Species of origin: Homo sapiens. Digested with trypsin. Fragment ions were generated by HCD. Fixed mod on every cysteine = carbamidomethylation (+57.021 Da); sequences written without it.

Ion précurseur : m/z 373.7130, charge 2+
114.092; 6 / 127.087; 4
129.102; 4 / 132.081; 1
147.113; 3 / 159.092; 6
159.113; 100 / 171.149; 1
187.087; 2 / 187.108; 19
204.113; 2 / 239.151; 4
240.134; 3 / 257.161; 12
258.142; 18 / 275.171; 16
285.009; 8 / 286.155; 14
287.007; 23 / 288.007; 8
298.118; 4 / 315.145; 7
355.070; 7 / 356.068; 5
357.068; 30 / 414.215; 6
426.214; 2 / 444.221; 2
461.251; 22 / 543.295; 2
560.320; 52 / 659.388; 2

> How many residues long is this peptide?
Peptide length = 6 residues.

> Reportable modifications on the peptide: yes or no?
No, nothing to report.

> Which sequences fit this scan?
SVVWQK
Confidence: secure, 99%

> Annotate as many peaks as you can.
147.113 is y1 +K; 275.171 is y2 +Q; 461.251 is y3 +W; 560.320 is y4 +V; 659.388 is y5 +V; 187.108 is b2 +SV; 129.102 is y1-18; 257.161 is y2-18; 258.142 is y2-17; 444.221 is y3-17; 543.295 is y4-17; 159.113 is a2; 286.155 is internal VW; 315.145 is internal WQ; 414.215 is internal VWQ; 159.092 is immonium W

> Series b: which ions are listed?
b2.

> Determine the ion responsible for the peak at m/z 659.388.
m/z 659.388 is y5: the last 5 residues (VVWQK), charge 1+.

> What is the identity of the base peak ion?
It is a2 at m/z 159.113: the first 2 residues (SV), charge 1+, minus CO.